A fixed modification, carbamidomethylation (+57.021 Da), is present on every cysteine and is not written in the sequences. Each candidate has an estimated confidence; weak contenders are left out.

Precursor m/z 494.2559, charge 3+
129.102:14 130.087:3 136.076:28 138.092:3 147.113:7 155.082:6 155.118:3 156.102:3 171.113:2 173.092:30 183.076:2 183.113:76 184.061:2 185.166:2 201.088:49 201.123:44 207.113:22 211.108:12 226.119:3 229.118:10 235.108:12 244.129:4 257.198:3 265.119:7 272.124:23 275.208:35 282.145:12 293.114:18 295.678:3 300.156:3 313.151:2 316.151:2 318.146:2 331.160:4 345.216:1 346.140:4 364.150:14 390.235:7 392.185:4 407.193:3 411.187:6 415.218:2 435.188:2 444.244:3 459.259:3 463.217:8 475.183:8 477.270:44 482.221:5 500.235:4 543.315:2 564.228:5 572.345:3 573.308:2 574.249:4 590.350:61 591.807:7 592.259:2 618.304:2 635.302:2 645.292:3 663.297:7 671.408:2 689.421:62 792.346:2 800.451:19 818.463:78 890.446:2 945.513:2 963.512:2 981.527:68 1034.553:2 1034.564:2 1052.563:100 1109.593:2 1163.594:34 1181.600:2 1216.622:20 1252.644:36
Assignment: EVAEAYEVLSDKK (confidence 0.99)
Modified residues: none | Molecular formula: C65H105N15O24 | Calculated mass: 1479.7457 Da | Intensity explained: 85% | Bonds covered: 11 of 12 | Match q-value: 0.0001
Labelled peaks: 147.113 is y1 | 275.208 is y2 | 390.235 is y3 | 477.270 is y4 | 590.350 is y5 | 295.678 is y5++ | 689.421 is y6 | 345.216 is y6++ | 818.463 is y7 | 981.527 is y8 | 1052.563 is y9 | 1181.600 is y10 | 1252.644 is y11 | 229.118 is b2 | 300.156 is b3 | 500.235 is b5 | 663.297 is b6 | 792.346 is b7 | 129.102 is y1-H2O | 130.087 is y1-NH3 | 257.198 is y2-H2O | 459.259 is y4-H2O | 572.345 is y5-H2O | 671.408 is y6-H2O | 800.451 is y7-H2O | 963.512 is y8-H2O | 1034.553 is y9-H2O | 1163.594 is y10-H2O | 211.108 is b2-H2O | 282.145 is b3-H2O | 411.187 is b4-H2O | 482.221 is b5-H2O | 645.292 is b6-H2O | 201.123 is a2 | 635.302 is a6 | 171.113 is internal-VA | 173.092 is internal-AE-CO | 183.076 is internal-AE-H2O | 201.088 is internal-AE | 207.113 is internal-AY-CO | 235.108 is internal-AY | 244.129 is internal-DK | 265.119 is internal-YE-CO | 272.124 is internal-AEA | 293.114 is internal-YE | 313.151 is internal-SDK-H2O | 316.151 is internal-LSD | 331.160 is internal-SDK | 346.140 is internal-EAY-H2O | 364.150 is internal-EAY | 392.185 is internal-YEV | 415.218 is internal-VLSD | 435.188 is internal-AEAY | 444.244 is internal-LSDK | 463.217 is internal-AYEV | 136.076 is Y immonium

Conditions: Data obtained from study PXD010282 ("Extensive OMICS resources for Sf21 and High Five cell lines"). The study's record names Spodoptera frugiperda and Trichoplusia ni. Digestion enzyme: trypsin. Where isotope peaks gave a fragment's charge, it was converted to its singly charged m/z.